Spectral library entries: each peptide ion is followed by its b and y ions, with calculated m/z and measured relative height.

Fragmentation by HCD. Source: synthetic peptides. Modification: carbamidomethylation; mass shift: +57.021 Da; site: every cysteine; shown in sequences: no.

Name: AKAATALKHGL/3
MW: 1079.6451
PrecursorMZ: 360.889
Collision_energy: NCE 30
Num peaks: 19
132.10 13 y1
189.12 20 y2
200.14 19 b2
271.18 8 b3
284.18 6 y5++
319.70 16 y6++
326.18 100 y3
342.21 7 b4
370.23 50 y7++
405.75 25 y8++
441.26 45 y9++
443.26 7 b5
454.28 42 y4
505.31 12 y10++
567.36 34 y5
638.40 28 y6
739.45 29 y7
810.48 8 y8
881.52 8 y9

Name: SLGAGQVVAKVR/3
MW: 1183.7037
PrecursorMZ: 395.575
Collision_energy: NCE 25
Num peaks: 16
175.12 3 y1
201.12 13 b2
258.14 2 b3
274.19 2 y2
336.23 2 y6++
400.26 2 y7++
402.28 3 y3
428.77 17 y8++
464.29 8 y9++
473.32 13 y4
492.80 100 y10++
549.34 3 y11++
572.39 24 y5
671.46 16 y6
799.51 2 y7
856.54 3 y8

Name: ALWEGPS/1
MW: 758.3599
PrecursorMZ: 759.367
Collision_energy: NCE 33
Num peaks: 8
185.13 24 b2
203.10 100 y2
260.12 66 y3
371.21 50 b3
389.17 11 y4
500.25 26 b4
557.27 24 b5
575.25 17 y5

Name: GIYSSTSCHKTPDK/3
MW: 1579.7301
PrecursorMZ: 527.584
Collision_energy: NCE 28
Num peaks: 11
147.11 3 y1
171.11 11 b2
334.18 3 b3
359.19 6 y3
460.24 3 y4
486.73 2 y8++
537.26 5 y9++
580.77 21 y10++
588.34 1 y5
624.29 46 y11++
705.82 100 y12++

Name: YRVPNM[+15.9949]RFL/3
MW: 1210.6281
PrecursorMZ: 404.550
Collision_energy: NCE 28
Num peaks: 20
132.10 14 y1
160.59 1 b2++
210.12 2 b3++
258.65 2 b4++
279.17 5 y2
315.67 4 b5++
320.17 63 b2
389.19 5 b6++
397.20 11 y6++
419.24 100 b3
435.27 18 y3
446.74 1 y7++
467.24 22 b7++
524.79 16 y8++
540.77 9 b8++
582.31 30 y4
630.34 17 b5
696.35 18 y5
777.37 2 b6
793.40 3 y6

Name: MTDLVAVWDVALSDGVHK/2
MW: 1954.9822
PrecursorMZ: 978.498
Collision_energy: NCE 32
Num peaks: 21
147.11 3 y1
233.10 15 b2
284.17 29 y2
348.12 91 b3
383.24 4 y3
440.26 43 y4
461.21 43 b4
555.29 13 y5
560.27 20 b5
631.31 33 b6
642.32 33 y6
730.38 9 b7
755.40 24 y7
826.44 29 y8
916.46 5 b8
925.51 26 y9
1040.54 39 y10
1226.62 100 y11
1325.68 45 y12
1396.72 74 y13
1495.79 15 y14

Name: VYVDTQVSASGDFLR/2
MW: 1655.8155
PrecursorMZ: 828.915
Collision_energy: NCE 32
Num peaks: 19
175.12 10 y1
263.14 58 b2
288.20 3 y2
362.21 7 b3
435.27 20 y3
477.23 6 b4
550.30 2 y4
578.28 4 b5
607.32 11 y5
694.35 21 y6
706.34 7 b6
765.39 24 y7
805.41 5 b7
852.42 100 y8
951.49 60 y9
1079.55 28 y10
1180.60 27 y11
1295.62 41 y12
1394.69 20 y13

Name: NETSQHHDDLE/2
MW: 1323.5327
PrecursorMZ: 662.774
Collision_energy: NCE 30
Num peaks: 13
148.06 14 y1
244.09 37 b2
261.14 18 y2
345.14 9 b3
532.71 100 b9++
541.23 23 y9++
589.25 41 b10++
605.75 16 y10++
628.26 18 y5
765.32 18 y6
980.41 30 y8
1064.40 17 b9
1081.45 43 y9

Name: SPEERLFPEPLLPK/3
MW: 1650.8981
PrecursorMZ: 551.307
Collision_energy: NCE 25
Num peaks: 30
147.11 3 y1
185.09 18 b2
244.17 37 y2
284.20 18 y5++
300.14 3 b5++
314.13 4 b3
356.68 17 b6++
357.25 4 y3
397.24 82 y7++
430.22 72 b7++
470.33 1 y4
470.78 7 y8++
478.75 10 b8++
543.27 27 b9++
567.39 59 y5
591.79 8 b10++
599.28 6 b5
605.37 4 y10++
648.34 8 b11++
669.89 20 y11++
696.43 8 y6
704.88 6 b12++
712.36 28 b6
734.41 90 y12++
782.94 20 y13++
793.48 100 y7
859.43 54 b7
940.55 4 y8
1085.53 8 b9
1295.66 3 b11

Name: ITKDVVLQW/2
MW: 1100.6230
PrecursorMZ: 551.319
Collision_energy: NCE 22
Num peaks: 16
205.10 89 y1
215.14 13 b2
333.16 33 y2
343.23 2 b3
385.24 8 b7++
446.24 20 y3
449.27 24 b8++
458.26 4 b4
545.31 9 y4
557.33 20 b5
656.40 51 b6
759.40 2 y6
769.48 57 b7
887.50 21 y7
897.54 100 b8
988.55 12 y8

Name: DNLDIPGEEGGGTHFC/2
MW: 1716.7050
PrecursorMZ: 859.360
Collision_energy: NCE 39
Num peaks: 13
179.05 7 y1
230.08 100 b2
343.16 21 b3
458.19 20 b4
463.18 17 y3
564.22 3 y4
574.23 1 y11++
621.24 3 y5
678.27 3 y6
735.29 7 y7
864.33 2 y8
1050.39 4 y10
1147.45 14 y11

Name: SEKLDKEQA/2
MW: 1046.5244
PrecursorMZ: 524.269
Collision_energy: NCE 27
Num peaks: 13
217.08 39 b2
218.11 20 y2
345.18 15 b3
416.23 100 y7++
458.26 21 b4
475.25 11 y4
479.75 44 b8++
480.75 13 y8++
573.29 16 b5
590.28 44 y5
703.36 80 y6
830.43 29 b7
831.46 50 y7

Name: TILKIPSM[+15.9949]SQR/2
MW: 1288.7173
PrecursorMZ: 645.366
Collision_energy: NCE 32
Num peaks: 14
175.12 4 y1
215.14 37 b2
328.22 14 b3
361.17 4 y6++
417.71 2 y7++
456.32 8 b4
481.76 7 y8++
538.30 10 y9++
569.40 27 b5
624.28 2 y5
721.33 100 y6
834.41 31 y7
962.51 14 y8
1075.59 11 y9

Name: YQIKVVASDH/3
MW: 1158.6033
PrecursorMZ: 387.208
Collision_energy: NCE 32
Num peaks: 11
156.08 100 y1
271.10 31 y2
292.13 39 b2
358.14 37 y3
378.21 7 y7++
405.21 8 b3
429.17 65 y4
528.24 49 y5
627.31 28 y6
632.38 8 b5
755.40 11 y7